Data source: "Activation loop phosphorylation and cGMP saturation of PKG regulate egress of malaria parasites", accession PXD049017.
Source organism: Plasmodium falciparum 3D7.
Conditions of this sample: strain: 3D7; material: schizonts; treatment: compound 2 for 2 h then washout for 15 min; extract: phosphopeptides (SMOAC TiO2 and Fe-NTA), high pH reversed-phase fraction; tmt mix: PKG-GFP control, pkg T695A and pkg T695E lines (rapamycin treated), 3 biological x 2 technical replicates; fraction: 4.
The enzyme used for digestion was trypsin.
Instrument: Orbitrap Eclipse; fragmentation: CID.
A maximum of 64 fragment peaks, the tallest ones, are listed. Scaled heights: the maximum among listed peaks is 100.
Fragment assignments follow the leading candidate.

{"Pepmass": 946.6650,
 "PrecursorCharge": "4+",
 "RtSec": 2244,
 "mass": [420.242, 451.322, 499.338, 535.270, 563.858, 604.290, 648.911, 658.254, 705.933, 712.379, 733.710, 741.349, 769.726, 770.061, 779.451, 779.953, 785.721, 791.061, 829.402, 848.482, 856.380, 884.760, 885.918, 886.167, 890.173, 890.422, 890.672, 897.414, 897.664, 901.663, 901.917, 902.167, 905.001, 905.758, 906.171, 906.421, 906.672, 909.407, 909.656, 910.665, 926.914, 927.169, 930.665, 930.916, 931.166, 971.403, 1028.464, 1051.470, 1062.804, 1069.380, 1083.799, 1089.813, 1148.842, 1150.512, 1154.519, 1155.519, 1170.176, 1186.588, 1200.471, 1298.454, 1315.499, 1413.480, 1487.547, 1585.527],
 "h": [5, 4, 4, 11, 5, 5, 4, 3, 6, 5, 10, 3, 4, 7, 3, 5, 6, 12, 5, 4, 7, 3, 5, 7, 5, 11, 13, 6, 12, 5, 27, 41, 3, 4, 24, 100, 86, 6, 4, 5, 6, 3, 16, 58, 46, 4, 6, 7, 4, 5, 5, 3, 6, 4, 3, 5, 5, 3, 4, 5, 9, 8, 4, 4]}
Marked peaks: 451.322 [y1 +K[+304.2071]], 499.338 [y3 2+ +NK[+304.2071]], 563.858 [y4 2+ +E], 648.911 [y6 2+ +GI], 705.933 [y7 2+ +N], 779.451 [y8 2+ +M[+15.9949]], 905.001 [y10 2+ +NH], 733.710 [y13 3+ +NM[+15.9949]E], 791.061 [y15 3+ +GD], 829.402 [y16 3+ +D], 905.758 [y18 3+ +ND], 1083.799 [y22 3+], 420.242 [b1 +[+304.2071]-D], 535.270 [b2 +D], 1069.380 [b6], 1298.454 [b8 +ND], 1413.480 [b9 +D], 1585.527 [b11 +GD], 604.290 [b3-H3PO4], 741.349 [b4-H3PO4], 856.380 [b5-H3PO4], 971.403 [b6-H3PO4], 1200.471 [b8-H3PO4], 1315.499 [b9-H3PO4], 658.254 [b9-H3PO4 2+], 1487.547 [b11-H3PO4], 930.665 [parent-CH4SO 4+], 779.953 [y8 2+ M+1], 930.916 [parent-CH4SO 4+ M+1], 931.166 [parent-CH4SO 4+ M+2]
Ranked matches:
* [+304.2071]-DDS[+79.9663]HDDNDDGDNM[+15.9949]ENHM[+15.9949]NGIENK[+304.2071]K[+304.2071]	confident
Elemental formula: C129[13C]21H235N38[15N]6O63PS2
Precursor error: +1.7 ppm
Share of listed intensity explained: 38%
Bond coverage: 13 of 23
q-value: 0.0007
Source protein: U5 small nuclear ribonucleoprotein component, putative (PF3D7_1003800, Q8IJZ9)
Position in protein: 923-946
Precursor neutral mass: 3782.631 Da